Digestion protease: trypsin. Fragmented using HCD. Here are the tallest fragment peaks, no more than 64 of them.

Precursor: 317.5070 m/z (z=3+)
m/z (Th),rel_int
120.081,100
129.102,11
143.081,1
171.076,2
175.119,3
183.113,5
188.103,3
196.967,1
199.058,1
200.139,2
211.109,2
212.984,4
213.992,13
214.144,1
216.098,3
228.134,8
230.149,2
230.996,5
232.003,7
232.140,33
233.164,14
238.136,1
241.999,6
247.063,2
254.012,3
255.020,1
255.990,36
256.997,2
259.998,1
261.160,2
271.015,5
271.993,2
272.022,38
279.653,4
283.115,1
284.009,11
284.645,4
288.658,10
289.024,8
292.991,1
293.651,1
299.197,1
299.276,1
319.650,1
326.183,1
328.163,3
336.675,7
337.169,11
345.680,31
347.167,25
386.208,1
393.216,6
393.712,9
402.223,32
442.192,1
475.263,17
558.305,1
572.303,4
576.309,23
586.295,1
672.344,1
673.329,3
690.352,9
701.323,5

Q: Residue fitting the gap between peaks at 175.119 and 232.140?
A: The gap comes to 57.021. The residue that fits is glycine (G), residue mass 57.021.

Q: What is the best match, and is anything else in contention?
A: FLNTKDGR
Confidence: 99%

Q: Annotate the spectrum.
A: F immonium = 120.081, y(1) = 175.119, internal-NT-28 = 188.103, internal-LN-28 = 200.139, internal-NT = 216.098, internal-LN = 228.134, internal-TK = 230.149, y(2) = 232.140, a(2) = 233.164, y(4)^2+ = 238.136, b(2) = 261.160, y(5)-18^2+ = 279.653, y(5)^2+ = 288.658, y(6)-18^2+ = 336.675, y(6)-17^2+ = 337.169, y(6)^2+ = 345.680, y(3) = 347.167, y(7)-18^2+ = 393.216, y(7)-17^2+ = 393.712, y(7)^2+ = 402.223, y(4) = 475.263, y(5) = 576.309, y(6)-18 = 672.344, y(6)-17 = 673.329, y(6) = 690.352

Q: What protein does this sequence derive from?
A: Centrosomal protein 43 (CEP43, O95684), residues 65 to 72.